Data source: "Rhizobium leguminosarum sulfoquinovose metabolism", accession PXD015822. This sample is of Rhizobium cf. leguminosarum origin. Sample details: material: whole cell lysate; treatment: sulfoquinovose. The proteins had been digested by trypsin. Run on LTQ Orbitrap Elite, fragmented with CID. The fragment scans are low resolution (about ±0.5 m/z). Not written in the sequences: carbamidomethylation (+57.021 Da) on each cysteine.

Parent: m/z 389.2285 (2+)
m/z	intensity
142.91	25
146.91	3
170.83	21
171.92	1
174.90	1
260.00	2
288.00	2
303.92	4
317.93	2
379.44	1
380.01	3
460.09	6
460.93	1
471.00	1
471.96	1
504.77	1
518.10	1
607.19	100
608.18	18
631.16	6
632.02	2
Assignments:
m/z 142.91: a2
m/z 146.91: y1
m/z 170.83: b2
m/z 260.00: y2
m/z 303.92: y5++
m/z 317.93: b3
m/z 380.01: p-H2O++
m/z 460.09: y4
m/z 460.93: y4 iso1
m/z 518.10: b5
m/z 607.19: y5
m/z 608.18: y5 iso1
m/z 631.16: b6
m/z 632.02: b6 iso1
Top hit: GIFEAIK, probability 95%
Modified residues: none; Theoretical neutral mass: 776.4432 Da; Explained intensity: 95%; Bonds covered: 4 of 6; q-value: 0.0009; Order not shown by the fragments: G1-I2, E4-A5